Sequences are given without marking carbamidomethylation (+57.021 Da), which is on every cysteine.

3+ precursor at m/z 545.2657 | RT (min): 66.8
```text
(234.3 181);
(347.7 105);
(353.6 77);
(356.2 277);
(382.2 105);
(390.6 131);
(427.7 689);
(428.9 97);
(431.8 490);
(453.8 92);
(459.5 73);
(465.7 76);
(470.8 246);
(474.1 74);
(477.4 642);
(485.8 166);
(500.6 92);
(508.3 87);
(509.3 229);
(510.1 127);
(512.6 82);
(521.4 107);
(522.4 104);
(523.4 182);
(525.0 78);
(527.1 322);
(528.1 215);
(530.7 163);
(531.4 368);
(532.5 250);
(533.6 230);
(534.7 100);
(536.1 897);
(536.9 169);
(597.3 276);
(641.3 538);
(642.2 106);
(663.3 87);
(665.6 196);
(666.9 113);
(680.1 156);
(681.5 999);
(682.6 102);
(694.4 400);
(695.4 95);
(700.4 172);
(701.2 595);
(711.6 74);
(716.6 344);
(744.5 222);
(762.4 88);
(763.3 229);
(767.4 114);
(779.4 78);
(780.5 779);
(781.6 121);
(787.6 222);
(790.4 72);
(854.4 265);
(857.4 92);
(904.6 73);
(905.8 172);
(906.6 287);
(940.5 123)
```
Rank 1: HVYMYCVDNVLSK[+6.0201]
Posterior probability: 99%
Calculated monoisotopic mass: 1632.7736 Da | Explained intensity: 38% | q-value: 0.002 | Measured neutral mass: 1632.775 Da | Stretches of unproven order: H1-M4, D8-V10, L11-K13
Peaks accounted for: 681.5 y6, 780.5 y7, 427.7 b6²⁺, 477.4 b7²⁺, 641.3 b10²⁺, 694.4 b5, 531.4 b4, 854.4 b6, 470.8 y8²⁺, 940.5 y8, 781.6 y7+i, 382.2 b3-H2O, 347.7 b5²⁺, 682.6 y6+i, 695.4 b5+i

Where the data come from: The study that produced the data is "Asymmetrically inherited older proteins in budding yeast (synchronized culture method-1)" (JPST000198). The sample comes from Saccharomyces cerevisiae. Conditions of this sample: material: mother cells; treatment: alpha-factor synchronization; time: one cell cycle after G1 release; fraction: fraction 12. Digestion: trypsin. The data come from LTQ Orbitrap. The fragment scans are low resolution (about ±0.5 m/z).